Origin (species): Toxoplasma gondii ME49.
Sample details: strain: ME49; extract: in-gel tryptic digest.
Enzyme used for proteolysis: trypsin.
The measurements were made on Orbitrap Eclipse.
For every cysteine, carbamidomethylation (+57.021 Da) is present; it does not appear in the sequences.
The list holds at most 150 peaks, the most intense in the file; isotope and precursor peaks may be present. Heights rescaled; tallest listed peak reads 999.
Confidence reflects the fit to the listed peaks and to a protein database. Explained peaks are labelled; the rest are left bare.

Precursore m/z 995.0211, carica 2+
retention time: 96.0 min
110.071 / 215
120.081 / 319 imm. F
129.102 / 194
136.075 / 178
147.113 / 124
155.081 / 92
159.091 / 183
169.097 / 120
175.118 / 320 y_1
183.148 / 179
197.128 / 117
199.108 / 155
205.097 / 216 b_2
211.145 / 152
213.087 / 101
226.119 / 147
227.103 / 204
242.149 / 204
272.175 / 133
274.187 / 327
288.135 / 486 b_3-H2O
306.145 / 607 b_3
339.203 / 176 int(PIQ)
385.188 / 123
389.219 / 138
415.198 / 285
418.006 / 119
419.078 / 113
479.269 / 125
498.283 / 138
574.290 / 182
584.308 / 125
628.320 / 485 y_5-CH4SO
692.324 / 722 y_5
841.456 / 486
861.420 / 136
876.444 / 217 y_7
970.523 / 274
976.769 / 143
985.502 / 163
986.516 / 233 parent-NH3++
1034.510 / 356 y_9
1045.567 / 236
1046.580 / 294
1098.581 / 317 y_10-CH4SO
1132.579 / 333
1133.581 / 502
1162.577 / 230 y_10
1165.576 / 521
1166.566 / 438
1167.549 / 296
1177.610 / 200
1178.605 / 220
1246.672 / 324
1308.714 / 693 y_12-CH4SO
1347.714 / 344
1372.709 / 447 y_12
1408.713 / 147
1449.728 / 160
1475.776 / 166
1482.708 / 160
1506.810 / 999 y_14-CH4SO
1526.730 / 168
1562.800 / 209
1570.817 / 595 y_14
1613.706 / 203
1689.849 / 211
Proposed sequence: GFTLPTPIQSAAIPCLM[+15.9949]R - 99%
Theoretical neutral mass: 1988.0223 Da
Intensity explained: 41%
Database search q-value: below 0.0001
Organism: Toxoplasma gondii
Precursor neutral mass: 1988.028 Da
Order not shown by the fragments: G1-F2, P5-T6, P7-I8, S10-A11, A12-I13, P14-M17